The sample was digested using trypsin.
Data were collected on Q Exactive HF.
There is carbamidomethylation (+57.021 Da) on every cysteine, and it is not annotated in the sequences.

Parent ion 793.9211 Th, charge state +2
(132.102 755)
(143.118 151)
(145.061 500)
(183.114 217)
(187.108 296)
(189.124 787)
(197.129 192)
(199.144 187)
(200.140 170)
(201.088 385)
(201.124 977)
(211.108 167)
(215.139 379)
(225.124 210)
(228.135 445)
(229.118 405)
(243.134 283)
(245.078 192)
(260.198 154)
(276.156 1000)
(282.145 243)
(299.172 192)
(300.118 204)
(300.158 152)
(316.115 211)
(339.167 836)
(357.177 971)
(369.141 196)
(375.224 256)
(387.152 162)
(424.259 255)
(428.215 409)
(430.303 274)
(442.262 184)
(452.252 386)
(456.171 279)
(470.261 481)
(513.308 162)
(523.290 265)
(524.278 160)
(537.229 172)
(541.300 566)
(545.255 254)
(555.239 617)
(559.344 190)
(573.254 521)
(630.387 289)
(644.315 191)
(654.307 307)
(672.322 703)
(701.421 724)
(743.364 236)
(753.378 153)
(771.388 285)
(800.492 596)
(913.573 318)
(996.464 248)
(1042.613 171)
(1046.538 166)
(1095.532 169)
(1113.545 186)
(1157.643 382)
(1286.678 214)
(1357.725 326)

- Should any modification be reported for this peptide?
  No modification to report.

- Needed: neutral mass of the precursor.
  1585.828 Da, the result of (m/z minus 1.00728) times 2.

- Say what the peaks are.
  - y1 +L, 132.102
- y2 +G, 189.124
- y3 +S, 276.156
- y4 +V, 375.224
- y11, 1046.538
- b2 +EI, 243.134
- b3 +N, 357.177
- b4 +L, 470.261
- b5 +A, 541.300
- b7 +PD, 753.378
- b11, 1113.545
- b2-H2O, 225.124
- b3-H2O, 339.167
- b4-H2O, 452.252
- b5-H2O, 523.290
- b5-NH3, 524.278
- b10-H2O, 996.464
- b11-H2O, 1095.532
- a2, 215.139
- internal NLA, 299.172
- internal PDS, 300.118
- internal PDSS, 387.152
- internal PDSSSV, 573.254

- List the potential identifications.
  EINLAPDSSSVVVSGL 99%